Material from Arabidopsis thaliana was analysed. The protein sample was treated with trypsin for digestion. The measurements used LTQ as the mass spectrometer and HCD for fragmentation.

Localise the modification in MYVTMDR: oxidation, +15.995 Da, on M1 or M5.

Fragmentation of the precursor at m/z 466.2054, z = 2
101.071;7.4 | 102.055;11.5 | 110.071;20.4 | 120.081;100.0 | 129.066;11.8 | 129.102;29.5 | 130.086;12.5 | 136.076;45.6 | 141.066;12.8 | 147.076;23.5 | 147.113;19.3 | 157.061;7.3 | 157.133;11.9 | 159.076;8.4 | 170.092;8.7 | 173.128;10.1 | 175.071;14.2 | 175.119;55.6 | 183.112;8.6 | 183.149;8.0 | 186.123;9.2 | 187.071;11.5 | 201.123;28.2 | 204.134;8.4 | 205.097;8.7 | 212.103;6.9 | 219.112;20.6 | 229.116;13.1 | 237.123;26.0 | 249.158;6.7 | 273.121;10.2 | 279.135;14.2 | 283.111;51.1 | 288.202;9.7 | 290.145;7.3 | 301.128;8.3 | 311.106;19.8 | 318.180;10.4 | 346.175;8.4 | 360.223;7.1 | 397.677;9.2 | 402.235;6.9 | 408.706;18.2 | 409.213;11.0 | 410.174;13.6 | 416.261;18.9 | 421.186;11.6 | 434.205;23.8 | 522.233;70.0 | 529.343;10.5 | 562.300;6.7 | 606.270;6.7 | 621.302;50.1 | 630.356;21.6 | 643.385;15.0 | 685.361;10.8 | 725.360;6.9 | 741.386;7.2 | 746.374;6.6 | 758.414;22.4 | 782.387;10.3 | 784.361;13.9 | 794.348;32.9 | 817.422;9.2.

For b2 at 311.106, y4 at 522.233 and y5 at 621.302, M1 gives a match and placement on M5 gives none. The modification is assigned to M1: M[+15.9949]YVTMDR.

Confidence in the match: near certain
Assigned peaks:
* 522.233 = y4
* 175.119 = y1
* 283.111 = a2
* 621.302 = y5
* 136.076 = imm Y
* 434.205 = prec-CH4SO²⁺
* 311.106 = b2
* 784.361 = y6
* 410.174 = b3
* 421.186 = y3
* 273.121 = y2-NH3
* 346.175 = b3-CH4SO
* 290.145 = y2
Probable co-eluting peptide: SSDNLQLR, 2+, precursor 466.75. Ions: b2 175.071, y2 288.202, y3 416.261, y4 529.343, y5 643.385, y6 758.414